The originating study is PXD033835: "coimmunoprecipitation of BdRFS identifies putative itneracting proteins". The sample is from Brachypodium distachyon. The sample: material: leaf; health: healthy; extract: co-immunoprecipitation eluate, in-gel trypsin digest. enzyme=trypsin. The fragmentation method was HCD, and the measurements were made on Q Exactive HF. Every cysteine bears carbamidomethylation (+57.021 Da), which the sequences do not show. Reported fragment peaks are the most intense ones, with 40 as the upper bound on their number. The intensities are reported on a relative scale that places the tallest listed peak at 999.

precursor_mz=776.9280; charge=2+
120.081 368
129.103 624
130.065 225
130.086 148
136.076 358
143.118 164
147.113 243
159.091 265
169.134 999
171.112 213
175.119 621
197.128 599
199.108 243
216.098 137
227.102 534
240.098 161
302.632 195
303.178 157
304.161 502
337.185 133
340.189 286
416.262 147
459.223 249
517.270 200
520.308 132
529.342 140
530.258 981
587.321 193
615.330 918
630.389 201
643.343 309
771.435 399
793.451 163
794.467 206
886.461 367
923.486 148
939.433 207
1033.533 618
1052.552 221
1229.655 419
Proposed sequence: (pyro)-QIVPVFDKIPEER (confidence 99%)
Chemical formula: C72H113N17O21
Monoisotopic mass: 1551.8297 Da
Precursor mass error: +7.6 ppm
Intensity explained: 59%
Protein match: Apoptosis inhibitor 5 (LOC100823586, I1HZT3)
Protein positions: 277-289
Taxon: Brachypodium distachyon
Residues whose order the peaks leave open: Q1-V3, P4-V5, P10-E11
Fragment ions: 530.258 y4; 615.330 y10^2; 175.119 y1; 1033.533 y8; 197.128 a2; 227.102 internal-PE; 304.161 y2; 1229.655 y10; 771.435 y6; 120.081 immonium F; 886.461 y7; 643.343 y5; 340.189 internal-IPE; 459.223 internal-PVFD; 199.108 internal-PE-CO; 517.270 y8^2; 587.321 internal-PVFDK; 520.308 b5